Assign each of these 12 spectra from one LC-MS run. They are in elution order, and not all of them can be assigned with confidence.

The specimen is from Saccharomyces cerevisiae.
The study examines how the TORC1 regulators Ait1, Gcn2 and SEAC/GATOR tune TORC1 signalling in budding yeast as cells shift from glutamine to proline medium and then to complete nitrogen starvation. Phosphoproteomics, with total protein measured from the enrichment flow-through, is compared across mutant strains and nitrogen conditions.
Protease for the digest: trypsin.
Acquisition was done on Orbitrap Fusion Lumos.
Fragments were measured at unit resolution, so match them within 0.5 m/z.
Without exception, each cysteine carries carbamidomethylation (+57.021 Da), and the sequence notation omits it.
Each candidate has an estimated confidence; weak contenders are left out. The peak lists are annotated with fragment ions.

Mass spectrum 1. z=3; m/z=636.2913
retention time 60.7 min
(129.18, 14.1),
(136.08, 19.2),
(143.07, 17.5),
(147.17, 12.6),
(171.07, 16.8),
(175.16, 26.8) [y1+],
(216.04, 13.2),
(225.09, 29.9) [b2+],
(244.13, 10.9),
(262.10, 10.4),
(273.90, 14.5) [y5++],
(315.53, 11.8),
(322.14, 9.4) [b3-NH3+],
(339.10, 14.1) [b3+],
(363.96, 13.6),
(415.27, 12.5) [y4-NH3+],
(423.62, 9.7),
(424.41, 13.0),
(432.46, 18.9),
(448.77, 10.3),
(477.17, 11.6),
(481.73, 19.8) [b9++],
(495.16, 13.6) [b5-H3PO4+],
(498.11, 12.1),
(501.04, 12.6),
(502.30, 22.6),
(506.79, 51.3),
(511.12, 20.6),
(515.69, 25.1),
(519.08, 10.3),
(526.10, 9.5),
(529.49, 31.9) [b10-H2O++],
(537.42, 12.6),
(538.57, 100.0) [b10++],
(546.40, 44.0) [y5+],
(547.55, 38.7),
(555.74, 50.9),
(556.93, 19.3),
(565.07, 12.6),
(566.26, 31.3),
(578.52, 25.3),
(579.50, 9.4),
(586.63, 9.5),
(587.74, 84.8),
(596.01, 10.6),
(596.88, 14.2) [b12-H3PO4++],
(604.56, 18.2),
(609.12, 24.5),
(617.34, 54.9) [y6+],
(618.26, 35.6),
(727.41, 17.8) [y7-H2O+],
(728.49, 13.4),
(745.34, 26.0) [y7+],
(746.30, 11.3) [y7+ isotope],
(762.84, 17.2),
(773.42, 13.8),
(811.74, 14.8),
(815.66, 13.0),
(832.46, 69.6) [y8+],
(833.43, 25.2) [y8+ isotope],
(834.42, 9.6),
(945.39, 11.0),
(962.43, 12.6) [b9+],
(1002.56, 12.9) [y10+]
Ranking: {"SHNSS(ph)PTNGLSQANGTVR": "tentative, 60%", "SHNS(ph)SPTNGLSQANGTVR": "speculative, 30%"}
Too few site-determining ions to place the modification firmly.
Protein match: Protein ECM21 (ECM21, P38167); Position in protein: 1035-1052; Measured neutral mass: 1905.852 Da

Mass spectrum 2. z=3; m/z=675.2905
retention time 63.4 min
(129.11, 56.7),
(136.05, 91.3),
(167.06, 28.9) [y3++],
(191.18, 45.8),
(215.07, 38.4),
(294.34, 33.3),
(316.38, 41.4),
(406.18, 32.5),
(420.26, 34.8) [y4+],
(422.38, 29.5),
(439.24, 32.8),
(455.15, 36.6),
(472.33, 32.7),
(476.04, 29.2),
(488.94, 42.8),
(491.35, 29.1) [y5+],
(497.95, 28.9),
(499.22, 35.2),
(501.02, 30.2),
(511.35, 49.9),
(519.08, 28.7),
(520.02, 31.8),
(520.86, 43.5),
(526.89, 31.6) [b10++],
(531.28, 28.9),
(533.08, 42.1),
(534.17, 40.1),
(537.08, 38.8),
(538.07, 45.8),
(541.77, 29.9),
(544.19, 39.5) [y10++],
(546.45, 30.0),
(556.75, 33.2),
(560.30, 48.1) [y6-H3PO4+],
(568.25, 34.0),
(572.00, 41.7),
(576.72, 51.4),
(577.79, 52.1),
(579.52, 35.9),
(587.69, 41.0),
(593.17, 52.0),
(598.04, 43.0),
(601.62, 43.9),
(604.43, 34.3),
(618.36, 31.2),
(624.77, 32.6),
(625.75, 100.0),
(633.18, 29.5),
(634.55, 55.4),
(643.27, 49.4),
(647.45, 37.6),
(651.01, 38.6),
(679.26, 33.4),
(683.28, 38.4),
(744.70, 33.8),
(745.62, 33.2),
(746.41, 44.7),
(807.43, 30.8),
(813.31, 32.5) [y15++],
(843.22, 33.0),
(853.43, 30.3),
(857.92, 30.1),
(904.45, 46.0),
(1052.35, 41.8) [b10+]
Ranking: {"SKPSS(ph)PTATDINSS(ph)ASASR": "speculative, 25%", "SKPSS(ph)PTATDINS(ph)SASASR": "speculative, 15%", "S(ph)KPSSPTATDINSS(ph)ASASR": "speculative, 10%", "SKPS(ph)SPTATDINSS(ph)ASASR": "speculative, 10%"}
Too few site-determining ions to place the modification firmly.
Measured neutral mass: 2022.850 Da

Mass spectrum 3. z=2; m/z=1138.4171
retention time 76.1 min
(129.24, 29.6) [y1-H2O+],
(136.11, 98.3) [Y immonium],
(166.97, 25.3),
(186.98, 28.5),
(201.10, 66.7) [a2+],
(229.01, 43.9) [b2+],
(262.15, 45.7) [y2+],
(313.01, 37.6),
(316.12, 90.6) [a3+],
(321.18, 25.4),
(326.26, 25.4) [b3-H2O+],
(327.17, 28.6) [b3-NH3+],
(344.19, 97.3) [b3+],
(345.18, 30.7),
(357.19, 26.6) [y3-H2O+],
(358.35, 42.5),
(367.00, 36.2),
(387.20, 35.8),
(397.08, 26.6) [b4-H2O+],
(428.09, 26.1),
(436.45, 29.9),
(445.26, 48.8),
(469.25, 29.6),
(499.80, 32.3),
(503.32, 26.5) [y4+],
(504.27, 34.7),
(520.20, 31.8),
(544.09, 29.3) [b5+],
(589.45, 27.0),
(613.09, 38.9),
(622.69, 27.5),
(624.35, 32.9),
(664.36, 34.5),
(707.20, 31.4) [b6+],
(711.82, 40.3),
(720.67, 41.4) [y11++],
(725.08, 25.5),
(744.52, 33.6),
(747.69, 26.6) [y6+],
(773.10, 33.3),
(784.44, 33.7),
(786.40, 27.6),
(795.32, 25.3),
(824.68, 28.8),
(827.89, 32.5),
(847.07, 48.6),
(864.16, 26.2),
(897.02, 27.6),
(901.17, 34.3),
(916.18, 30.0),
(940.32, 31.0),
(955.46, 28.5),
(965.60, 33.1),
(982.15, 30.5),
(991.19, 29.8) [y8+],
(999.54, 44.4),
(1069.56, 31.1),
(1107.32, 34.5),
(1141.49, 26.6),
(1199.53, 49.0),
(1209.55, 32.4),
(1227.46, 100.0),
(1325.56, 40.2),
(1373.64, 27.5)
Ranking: {"VEDAEYES(ph)S(ph)DDEDEKLDK": "tentative, 55%", "VEDAEY(ph)ESS(ph)DDEDEKLDK": "speculative, 30%", "VEDAEY(ph)ES(ph)SDDEDEKLDK": "speculative, 15%"}
Too few site-determining ions to place the modification firmly.
Protein match: rRNA biogenesis protein RRP5 (RRP5, Q05022); Position in protein: 180-197; Measured neutral mass: 2274.820 Da

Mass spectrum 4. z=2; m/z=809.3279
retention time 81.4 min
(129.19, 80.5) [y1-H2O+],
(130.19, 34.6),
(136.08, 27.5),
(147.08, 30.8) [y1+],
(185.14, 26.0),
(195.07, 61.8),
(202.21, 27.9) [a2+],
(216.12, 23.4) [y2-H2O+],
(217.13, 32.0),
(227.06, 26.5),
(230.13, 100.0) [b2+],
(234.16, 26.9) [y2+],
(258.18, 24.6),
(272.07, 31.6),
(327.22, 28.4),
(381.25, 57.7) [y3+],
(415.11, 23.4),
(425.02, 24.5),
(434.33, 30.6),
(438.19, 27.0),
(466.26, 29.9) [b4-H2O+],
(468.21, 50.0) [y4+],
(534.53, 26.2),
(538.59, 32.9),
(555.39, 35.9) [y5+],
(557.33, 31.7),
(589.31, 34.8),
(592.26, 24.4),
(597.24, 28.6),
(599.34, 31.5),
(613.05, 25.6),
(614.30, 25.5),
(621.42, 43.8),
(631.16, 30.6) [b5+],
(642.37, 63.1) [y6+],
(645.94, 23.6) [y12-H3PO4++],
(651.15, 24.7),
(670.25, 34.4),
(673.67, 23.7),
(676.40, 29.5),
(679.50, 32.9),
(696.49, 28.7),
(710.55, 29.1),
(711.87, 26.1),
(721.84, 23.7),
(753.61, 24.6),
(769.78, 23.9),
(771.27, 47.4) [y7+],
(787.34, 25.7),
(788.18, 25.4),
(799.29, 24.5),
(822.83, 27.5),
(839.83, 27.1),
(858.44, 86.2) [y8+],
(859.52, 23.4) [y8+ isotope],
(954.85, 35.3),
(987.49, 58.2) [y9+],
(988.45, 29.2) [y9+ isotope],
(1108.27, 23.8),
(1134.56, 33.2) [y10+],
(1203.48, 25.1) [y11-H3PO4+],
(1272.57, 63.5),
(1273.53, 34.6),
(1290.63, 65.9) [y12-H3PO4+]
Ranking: {"TQSS(ph)FESESSSFSK": "tentative, 55%", "TQS(ph)SFESESSSFSK": "tentative, 45%"}
Too few site-determining ions to place the modification firmly.
Protein match: Protein DSF2 (DSF2, P38213); Position in protein: 304-317; Measured neutral mass: 1616.641 Da

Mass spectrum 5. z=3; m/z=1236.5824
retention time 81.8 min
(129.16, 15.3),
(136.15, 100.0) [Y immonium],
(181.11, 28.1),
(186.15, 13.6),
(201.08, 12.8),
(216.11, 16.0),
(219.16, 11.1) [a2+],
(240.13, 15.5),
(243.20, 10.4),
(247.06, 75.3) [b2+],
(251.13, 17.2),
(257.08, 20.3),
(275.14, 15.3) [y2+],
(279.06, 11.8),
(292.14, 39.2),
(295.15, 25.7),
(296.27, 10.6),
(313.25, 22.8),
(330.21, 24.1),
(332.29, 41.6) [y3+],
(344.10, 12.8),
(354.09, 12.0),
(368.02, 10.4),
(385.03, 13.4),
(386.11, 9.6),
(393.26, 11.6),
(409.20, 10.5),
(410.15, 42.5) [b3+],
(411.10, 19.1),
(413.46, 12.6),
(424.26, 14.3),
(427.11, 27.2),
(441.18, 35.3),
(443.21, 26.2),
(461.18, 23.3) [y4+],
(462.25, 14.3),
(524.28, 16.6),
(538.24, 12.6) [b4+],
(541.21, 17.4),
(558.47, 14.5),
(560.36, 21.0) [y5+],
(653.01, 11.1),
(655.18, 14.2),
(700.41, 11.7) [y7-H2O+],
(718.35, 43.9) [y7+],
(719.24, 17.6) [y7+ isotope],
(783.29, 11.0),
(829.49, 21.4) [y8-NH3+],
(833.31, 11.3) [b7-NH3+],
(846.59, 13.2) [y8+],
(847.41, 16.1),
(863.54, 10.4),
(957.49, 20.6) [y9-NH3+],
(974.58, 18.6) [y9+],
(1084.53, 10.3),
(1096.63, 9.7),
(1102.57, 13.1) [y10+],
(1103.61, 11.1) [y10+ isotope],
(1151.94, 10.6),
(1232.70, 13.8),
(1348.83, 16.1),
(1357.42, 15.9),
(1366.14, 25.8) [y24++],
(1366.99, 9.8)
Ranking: {"MDYQPSQQPDSLQNQGFQQQQEQQQGTVEGKK": "good, 90%"}
Backbone bonds with an ion: 12 of 31; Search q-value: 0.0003; Protein match: SNF1 protein kinase subunit beta-3 (GAL83, Q04739); Position in protein: 125-156; Measured neutral mass: 3706.725 Da

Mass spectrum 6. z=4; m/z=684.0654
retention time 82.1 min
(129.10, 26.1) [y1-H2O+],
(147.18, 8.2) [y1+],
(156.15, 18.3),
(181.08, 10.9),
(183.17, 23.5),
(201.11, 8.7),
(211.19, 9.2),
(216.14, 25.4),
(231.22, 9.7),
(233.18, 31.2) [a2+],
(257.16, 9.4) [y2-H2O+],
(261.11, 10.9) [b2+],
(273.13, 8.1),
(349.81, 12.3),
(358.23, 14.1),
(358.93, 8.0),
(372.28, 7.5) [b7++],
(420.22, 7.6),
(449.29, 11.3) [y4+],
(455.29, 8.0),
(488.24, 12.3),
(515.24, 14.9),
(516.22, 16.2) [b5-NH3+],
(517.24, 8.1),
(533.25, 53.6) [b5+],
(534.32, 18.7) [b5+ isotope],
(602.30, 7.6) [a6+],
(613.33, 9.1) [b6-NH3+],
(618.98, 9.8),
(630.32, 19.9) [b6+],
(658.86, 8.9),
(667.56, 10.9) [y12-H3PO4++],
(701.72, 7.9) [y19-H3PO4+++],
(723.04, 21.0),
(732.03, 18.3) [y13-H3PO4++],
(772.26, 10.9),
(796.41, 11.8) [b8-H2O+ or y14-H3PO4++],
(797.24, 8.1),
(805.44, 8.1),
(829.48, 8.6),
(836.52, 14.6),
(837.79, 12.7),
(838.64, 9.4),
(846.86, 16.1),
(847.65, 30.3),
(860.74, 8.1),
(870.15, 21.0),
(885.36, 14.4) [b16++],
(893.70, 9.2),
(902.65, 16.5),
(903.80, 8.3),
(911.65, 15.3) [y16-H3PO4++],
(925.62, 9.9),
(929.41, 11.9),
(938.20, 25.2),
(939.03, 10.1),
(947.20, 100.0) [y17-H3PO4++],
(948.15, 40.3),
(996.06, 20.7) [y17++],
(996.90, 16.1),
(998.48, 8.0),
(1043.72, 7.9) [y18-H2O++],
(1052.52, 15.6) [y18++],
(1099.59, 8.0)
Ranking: {"LFGTNPIAETEES(ph)GNEKEEESSKK": "fair, 80%", "LFGTNPIAET(ph)EESGNEKEEESSKK": "speculative, 10%"}
Too few site-determining ions to place the modification firmly.
Protein match: Nucleolar protein 12 (NOP12, Q08208); Position in protein: 172-195; Measured neutral mass: 2732.232 Da

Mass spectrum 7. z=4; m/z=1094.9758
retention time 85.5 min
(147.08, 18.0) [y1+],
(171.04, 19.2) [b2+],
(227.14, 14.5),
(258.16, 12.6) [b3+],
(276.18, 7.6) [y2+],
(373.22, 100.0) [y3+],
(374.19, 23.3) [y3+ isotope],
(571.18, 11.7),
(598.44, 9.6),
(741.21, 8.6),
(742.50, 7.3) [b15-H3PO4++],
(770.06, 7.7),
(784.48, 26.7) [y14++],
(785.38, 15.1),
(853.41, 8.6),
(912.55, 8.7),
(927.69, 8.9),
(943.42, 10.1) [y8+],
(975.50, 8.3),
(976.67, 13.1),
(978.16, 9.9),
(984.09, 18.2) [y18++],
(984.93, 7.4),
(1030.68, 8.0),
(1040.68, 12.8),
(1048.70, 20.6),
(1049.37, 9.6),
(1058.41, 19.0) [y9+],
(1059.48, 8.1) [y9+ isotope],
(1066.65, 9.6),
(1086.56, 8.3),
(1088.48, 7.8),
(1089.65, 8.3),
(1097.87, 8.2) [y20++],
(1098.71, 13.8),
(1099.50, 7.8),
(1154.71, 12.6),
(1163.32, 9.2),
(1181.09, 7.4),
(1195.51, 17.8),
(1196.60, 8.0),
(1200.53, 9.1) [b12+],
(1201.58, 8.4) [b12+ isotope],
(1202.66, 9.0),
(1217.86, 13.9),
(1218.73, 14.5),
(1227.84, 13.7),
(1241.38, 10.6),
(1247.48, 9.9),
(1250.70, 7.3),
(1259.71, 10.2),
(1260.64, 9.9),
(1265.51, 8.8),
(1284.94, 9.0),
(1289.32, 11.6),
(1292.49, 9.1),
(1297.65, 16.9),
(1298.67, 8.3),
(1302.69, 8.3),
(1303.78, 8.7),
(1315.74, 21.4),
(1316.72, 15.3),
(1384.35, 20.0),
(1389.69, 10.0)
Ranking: {"IGSSADVIRADDDVS(ph)NNDEEVENGLDHGNSNDRNNADPEK": "fair, 75%", "IGSS(ph)ADVIRADDDVSNNDEEVENGLDHGNSNDRNNADPEK": "speculative, 5%"}
Too few site-determining ions to place the modification firmly.
Measured neutral mass: 4375.874 Da

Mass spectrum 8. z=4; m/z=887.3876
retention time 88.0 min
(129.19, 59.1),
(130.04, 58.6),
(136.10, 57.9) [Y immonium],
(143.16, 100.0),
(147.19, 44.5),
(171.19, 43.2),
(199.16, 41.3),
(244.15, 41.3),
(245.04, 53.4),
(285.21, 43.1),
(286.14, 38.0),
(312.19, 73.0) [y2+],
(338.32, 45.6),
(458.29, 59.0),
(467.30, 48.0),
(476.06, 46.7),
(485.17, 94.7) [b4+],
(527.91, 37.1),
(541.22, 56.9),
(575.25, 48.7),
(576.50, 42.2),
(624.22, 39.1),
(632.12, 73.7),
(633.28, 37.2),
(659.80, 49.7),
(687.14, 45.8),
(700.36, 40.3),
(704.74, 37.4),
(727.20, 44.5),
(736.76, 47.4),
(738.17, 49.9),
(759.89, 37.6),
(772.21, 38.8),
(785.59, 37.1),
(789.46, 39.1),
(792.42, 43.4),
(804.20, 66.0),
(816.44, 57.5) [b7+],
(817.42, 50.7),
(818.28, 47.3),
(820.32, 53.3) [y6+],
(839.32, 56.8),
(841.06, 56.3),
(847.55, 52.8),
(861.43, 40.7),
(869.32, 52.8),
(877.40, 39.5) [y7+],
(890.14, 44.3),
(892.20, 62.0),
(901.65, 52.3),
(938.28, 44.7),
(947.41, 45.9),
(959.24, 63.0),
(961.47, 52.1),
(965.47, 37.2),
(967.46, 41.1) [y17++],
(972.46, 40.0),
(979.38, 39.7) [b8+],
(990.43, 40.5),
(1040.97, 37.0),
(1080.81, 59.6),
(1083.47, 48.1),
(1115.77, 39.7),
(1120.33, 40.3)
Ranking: {"LSHFFPSYTNSSGMGAAST(ph)DQSSTQGEELHHR": "tentative, 40%", "LSHFFPSYTNSSGMGAAS(ph)TDQSSTQGEELHHR": "speculative, 25%", "LSHFFPSYTNSSGMGAASTDQS(ph)STQGEELHHR": "speculative, 10%", "LSHFFPSYTNSSGMGAASTDQSS(ph)TQGEELHHR": "speculative, 10%"}
Too few site-determining ions to place the modification firmly.
Protein match: Myo-inositol transporter 2 (ITR2, P30606); Position in protein: 16-47; Measured neutral mass: 3545.521 Da

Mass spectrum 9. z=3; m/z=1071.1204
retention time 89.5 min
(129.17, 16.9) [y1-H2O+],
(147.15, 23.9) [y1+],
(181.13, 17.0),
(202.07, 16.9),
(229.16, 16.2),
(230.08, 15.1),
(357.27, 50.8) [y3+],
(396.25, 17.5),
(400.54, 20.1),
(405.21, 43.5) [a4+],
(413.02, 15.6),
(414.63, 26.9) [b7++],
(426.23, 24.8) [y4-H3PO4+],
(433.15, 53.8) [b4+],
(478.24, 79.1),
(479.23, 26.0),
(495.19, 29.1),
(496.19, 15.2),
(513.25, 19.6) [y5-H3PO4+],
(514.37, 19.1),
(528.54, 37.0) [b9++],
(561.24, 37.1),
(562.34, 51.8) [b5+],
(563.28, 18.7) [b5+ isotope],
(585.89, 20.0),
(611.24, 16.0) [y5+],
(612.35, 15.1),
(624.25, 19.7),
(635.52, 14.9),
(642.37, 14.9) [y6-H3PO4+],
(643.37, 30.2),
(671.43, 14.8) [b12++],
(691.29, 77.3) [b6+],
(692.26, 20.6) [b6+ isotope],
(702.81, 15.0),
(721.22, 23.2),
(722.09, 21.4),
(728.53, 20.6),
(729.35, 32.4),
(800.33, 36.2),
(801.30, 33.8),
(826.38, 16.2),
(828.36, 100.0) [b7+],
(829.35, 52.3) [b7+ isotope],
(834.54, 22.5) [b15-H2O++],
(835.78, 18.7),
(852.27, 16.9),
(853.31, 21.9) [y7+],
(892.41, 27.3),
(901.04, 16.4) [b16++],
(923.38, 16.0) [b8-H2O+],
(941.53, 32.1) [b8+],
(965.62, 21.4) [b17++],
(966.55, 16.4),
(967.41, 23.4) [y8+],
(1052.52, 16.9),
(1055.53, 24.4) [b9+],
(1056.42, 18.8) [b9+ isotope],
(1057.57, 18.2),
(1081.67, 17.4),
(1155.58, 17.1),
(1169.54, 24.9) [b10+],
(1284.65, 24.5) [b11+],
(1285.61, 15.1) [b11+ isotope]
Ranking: {"(pyro)-QLAHEEHINNDGDNDDENSNNIESS(ph)PLK": "good, 90%", "(pyro)-QLAHEEHINNDGDNDDENSNNIES(ph)SPLK": "speculative, 10%"}
Too few site-determining ions to place the modification firmly.
Backbone bonds with an ion: 16 of 27; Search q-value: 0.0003; Protein match: DASH complex subunit ASK1 (ASK1, P35734); Position in protein: 226-253; Measured neutral mass: 3210.339 Da

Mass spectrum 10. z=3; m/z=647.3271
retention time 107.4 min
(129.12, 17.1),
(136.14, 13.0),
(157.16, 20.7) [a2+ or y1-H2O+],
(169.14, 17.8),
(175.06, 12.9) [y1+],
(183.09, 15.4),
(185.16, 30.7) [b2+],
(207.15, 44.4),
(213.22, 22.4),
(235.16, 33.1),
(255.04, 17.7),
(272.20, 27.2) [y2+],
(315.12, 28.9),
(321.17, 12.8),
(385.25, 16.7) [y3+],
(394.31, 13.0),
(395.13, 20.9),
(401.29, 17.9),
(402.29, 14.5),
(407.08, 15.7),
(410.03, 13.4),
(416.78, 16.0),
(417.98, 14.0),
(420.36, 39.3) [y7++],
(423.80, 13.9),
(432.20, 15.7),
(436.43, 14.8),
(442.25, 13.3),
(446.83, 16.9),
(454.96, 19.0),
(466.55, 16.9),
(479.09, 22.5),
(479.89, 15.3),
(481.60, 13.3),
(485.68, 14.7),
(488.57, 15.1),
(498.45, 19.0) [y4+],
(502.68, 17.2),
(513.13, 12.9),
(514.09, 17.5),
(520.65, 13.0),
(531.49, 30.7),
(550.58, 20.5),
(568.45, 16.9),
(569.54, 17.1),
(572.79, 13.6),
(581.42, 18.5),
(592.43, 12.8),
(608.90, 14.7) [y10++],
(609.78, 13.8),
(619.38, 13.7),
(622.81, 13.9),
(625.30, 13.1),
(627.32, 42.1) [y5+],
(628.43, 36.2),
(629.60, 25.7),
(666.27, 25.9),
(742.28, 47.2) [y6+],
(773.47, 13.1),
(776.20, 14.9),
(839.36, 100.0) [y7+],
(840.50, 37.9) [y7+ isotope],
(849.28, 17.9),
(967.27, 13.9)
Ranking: {"SPTLHSTS(ph)PLPDEIIPR": "tentative, 55%", "SPT(ph)LHSTSPLPDEIIPR": "speculative, 15%", "S(ph)PTLHSTSPLPDEIIPR": "speculative, 10%", "SPTLHS(ph)TSPLPDEIIPR": "speculative, 10%"}
Too few site-determining ions to place the modification firmly.
Protein match: Metallothionein expression activator (ACE2, P21192); Position in protein: 557-573; Measured neutral mass: 1938.959 Da

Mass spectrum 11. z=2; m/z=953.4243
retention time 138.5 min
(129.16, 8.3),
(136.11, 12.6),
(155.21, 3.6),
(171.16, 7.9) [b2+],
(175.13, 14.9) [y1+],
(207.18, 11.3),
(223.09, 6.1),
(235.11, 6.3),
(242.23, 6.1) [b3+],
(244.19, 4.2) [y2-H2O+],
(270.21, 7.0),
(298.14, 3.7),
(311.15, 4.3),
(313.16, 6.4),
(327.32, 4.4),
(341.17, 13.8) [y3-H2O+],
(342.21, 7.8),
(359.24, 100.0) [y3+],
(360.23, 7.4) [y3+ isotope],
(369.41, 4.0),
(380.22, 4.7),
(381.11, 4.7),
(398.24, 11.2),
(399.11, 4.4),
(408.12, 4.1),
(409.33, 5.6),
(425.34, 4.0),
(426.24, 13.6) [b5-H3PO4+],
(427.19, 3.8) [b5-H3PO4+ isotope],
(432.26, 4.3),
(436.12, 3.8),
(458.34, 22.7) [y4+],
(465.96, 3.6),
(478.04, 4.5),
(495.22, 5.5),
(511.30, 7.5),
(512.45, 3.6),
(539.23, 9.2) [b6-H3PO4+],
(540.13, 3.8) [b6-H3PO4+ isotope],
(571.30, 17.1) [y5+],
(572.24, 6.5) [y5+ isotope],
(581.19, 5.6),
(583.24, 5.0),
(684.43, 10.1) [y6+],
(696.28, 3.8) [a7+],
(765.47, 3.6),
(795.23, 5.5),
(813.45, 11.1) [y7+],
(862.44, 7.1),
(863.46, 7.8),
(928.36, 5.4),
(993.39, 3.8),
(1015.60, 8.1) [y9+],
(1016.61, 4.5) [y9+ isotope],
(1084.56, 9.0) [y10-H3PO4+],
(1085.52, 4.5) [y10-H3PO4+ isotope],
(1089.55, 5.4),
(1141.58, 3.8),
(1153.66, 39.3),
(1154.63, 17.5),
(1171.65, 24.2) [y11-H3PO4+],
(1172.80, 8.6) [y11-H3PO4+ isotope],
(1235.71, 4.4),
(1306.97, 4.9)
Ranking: {"IGADS(ph)ISS(ph)SDEILVPSR": "tentative, 55%", "IGADS(ph)IS(ph)SSDEILVPSR": "speculative, 30%", "IGADS(ph)ISSS(ph)DEILVPSR": "speculative, 5%"}
Too few site-determining ions to place the modification firmly.
Protein match: High affinity cysteine transporter (YCT1, Q12235); Position in protein: 8-24; Measured neutral mass: 1904.834 Da

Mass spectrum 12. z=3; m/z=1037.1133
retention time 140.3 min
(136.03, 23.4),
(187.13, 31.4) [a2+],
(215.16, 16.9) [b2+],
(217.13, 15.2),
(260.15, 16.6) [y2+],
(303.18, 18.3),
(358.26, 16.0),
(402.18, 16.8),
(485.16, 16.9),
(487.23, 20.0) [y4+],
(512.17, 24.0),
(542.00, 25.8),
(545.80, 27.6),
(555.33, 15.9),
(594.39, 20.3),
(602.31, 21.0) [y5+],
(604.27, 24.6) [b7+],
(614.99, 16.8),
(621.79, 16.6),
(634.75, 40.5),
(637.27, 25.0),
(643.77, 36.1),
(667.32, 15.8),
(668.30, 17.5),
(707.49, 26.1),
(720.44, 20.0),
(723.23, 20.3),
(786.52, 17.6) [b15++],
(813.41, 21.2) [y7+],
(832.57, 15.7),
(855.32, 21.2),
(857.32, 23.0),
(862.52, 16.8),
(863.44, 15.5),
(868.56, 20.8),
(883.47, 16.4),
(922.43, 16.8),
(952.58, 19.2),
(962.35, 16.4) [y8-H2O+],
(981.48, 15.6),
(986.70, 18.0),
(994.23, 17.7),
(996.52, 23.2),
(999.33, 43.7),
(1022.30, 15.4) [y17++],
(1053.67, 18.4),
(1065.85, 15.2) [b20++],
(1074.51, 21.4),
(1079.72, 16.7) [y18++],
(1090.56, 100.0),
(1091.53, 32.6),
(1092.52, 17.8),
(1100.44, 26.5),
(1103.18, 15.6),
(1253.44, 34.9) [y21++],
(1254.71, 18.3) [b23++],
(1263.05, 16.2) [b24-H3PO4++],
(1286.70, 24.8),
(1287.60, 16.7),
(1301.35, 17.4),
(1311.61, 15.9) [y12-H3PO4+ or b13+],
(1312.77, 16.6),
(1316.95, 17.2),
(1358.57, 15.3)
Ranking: {"DVM(ox)GGGASNFNNMM(ox)LENSDLS(ph)PNDLNLK": "tentative, 50%", "DVM(ox)GGGASNFNNM(ox)MLENSDLS(ph)PNDLNLK": "speculative, 30%", "DVM(ox)GGGASNFNNMM(ox)LENS(ph)DLSPNDLNLK": "speculative, 5%"}
Too few site-determining ions to place the modification firmly.
Protein match: Myosin-2 (MYO2, P19524); Position in protein: 1101-1128; Measured neutral mass: 3108.318 Da